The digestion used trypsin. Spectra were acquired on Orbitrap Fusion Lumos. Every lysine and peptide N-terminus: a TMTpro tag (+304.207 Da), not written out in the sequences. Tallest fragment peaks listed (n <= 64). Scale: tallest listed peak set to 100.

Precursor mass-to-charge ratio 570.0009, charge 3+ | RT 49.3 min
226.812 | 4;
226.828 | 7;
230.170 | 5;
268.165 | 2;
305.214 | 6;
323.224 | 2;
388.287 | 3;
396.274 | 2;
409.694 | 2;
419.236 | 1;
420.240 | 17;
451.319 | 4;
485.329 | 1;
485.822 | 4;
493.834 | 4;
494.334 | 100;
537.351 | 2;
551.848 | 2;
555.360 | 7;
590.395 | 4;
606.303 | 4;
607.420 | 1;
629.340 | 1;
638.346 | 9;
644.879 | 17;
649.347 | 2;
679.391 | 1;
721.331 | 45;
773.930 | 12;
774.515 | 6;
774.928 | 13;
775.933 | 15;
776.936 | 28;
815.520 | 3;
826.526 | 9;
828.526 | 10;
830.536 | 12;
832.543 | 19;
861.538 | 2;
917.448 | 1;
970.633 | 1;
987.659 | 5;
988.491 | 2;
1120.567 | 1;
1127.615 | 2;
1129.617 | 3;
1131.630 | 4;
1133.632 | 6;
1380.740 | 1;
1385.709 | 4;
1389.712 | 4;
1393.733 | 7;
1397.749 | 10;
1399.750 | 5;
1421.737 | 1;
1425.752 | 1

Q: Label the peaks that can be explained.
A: int(PVA) at 268.17; intact tag at 305.21; y(4)^2 at 396.27; b(1) at 420.24; y(1) at 451.32; y(6)-NH3^2 at 485.82; y(6)^2 at 494.33; int(PVAIR) at 537.35; y(7)^2 at 551.85; y(2)-NH3 at 590.40; b(3) at 606.30; y(2) at 607.42; b(9)^2 at 629.34; y(9)^2 at 644.88; b(4) at 721.33; y(4)-NH3 at 774.52; b(6) at 917.45; y(6)-NH3 at 970.63; y(6) at 987.66; b(7) at 988.49

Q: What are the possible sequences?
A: N[Deamidated]GEDPVAIRK (confidence 99%)

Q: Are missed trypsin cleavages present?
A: Yes: after R9 (1 in all).

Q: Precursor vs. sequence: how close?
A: A theoretical m/z of 570.0010 puts the error at -0.2 ppm.

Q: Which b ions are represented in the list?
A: b1, b3, b4, b6, b7 and b9.